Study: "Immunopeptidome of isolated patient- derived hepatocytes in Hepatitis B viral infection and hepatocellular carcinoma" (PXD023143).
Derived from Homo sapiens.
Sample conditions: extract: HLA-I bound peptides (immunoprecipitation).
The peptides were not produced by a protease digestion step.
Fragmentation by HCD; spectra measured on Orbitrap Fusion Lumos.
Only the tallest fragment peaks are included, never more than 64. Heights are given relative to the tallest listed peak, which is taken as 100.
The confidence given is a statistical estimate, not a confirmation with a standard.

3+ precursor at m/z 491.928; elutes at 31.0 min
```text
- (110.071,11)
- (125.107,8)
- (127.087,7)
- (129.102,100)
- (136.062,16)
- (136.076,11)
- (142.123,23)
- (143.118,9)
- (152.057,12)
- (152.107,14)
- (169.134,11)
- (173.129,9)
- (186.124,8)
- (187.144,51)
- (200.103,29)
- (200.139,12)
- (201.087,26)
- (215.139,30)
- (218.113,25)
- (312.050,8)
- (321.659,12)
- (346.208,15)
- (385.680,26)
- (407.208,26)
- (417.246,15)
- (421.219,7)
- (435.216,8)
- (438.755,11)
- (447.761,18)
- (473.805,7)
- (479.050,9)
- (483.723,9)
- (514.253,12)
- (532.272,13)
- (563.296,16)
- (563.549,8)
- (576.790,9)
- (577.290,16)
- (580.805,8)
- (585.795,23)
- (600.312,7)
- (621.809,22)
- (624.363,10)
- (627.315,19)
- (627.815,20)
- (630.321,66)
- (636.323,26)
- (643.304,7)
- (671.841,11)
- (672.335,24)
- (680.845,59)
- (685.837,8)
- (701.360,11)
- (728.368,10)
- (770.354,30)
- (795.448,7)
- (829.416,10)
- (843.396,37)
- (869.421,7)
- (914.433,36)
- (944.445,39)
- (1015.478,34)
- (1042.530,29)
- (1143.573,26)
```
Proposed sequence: LTGDRISAQDAKQA, probability 0.90
Modifications: none | Chemical formula: C60H104N20O23 | Explained intensity: 32% | Bonds covered: 6 of 13 | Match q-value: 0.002 | Measured neutral mass: 1472.762 Da | Residues the ladder does not order: G3-Q9, Q13-A14
Interpreted peaks:
187.144 a2
200.103 y2-H2O
201.087 y2-NH3
215.139 b2
218.113 y2
346.208 y3
417.246 y4
532.272 y5
621.809 y12-NH3^2
630.321 y12^2
643.304 y6-NH3
671.841 y13-H2O^2
672.335 y13-NH3^2
680.845 y13^2